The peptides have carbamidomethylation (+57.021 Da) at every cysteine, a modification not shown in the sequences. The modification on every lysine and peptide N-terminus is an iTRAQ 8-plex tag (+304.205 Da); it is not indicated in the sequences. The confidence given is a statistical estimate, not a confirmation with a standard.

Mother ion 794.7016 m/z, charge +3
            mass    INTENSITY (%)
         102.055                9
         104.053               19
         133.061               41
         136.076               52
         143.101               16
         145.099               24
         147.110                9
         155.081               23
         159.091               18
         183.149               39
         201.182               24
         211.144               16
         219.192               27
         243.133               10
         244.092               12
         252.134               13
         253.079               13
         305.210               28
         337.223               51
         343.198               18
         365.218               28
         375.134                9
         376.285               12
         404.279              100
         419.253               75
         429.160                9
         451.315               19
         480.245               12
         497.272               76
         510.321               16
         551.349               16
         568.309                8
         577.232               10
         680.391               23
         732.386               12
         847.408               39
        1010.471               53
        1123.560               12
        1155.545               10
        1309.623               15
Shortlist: {"NPTDDYLEGMMNEAPGPIN": "firm"}
PTMs: only the fixed ones | Calculated monoisotopic mass: 2381.0822 Da | Intensity explained: 59% | Cleavages seen: 10 of 18 | From protein: Putative myosin regulatory light chain 2 smooth muscle (C7M84_016912, A0A423SLL0) | Species: Penaeus vannamei | Order not shown by the fragments: P2-D4, E8-G9, M10-E13, P15-G16, P17-I18
What each peak is:
102.055 imm(E)
104.053 imm(M)
133.061 y1
136.076 imm(Y)
155.081 int PG
183.149 int PI-CO
211.144 int PI
243.133 int LE
244.092 int NE
252.134 int PGP
343.198 y3
365.218 int PGPI
375.134 int MNE
419.253 b1
429.160 int PTDD
480.245 y5-NH3
497.272 y5
568.309 y6
732.386 b4
847.408 b5
1010.471 b6
1123.560 b7
1309.623 b9

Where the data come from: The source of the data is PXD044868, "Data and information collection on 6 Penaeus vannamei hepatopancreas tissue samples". The origin of the sample is Penaeus vannamei. The sample: material: hepatopancreas; treatment: white spot syndrome virus infection; time: 12 h post infection. Proteolytic enzyme: trypsin. The measurements were made on Q Exactive HF.